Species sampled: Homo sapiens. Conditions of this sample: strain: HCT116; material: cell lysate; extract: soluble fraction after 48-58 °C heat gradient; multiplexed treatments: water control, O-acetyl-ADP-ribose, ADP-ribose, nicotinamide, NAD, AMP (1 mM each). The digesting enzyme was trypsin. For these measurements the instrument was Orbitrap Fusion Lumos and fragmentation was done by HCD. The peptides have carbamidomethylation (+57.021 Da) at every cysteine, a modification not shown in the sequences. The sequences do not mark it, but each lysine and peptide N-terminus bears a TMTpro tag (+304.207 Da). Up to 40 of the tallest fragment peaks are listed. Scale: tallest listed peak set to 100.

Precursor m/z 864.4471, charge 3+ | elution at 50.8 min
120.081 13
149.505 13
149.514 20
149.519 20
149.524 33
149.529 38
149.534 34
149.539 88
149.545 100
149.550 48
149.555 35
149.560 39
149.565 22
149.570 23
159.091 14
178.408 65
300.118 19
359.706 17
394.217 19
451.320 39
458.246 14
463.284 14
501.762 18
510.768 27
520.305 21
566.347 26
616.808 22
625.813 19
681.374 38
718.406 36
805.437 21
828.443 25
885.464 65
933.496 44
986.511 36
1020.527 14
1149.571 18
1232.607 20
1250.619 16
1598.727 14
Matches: {"SAGPTSQSETIELTGFDDK": "99%"}
Mods: only the fixed ones
Chemical formula: C99[13C]14H181N23[15N]4O41
Calculated mass: 2590.3259 Da
Error: -2.5 ppm
Explained intensity: 37%
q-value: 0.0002
Protein: Eukaryotic translation initiation factor 4E transporter (EIF4ENIF1, Q9NRA8)
Position in protein: 223-241
Observed mass: 2590.319 Da
Peptide ends: one end was not made by the enzyme
Peak assignments:
120.081 13 F immonium
149.505 13 ?
149.514 20 ?
149.519 20 ?
149.524 33 ?
149.529 38 ?
149.534 34 ?
149.539 88 ?
149.545 100 ?
149.550 48 ?
149.555 35 ?
149.560 39 ?
149.565 22 ?
149.570 23 ?
159.091 14 ?
178.408 65 ?
300.118 19 ?
359.706 17 ?
394.217 19 ?
451.320 39 y1
458.246 14 ?
463.284 14 b2
501.762 18 ?
510.768 27 ?
520.305 21 b3
566.347 26 y2
616.808 22 ?
625.813 19 ?
681.374 38 y3
718.406 36 b5
805.437 21 b6
828.443 25 y4
885.464 65 y5
933.496 44 b7
986.511 36 y6
1020.527 14 b8
1149.571 18 b9
1232.607 20 b10-H2O
1250.619 16 b10
1598.727 14 ?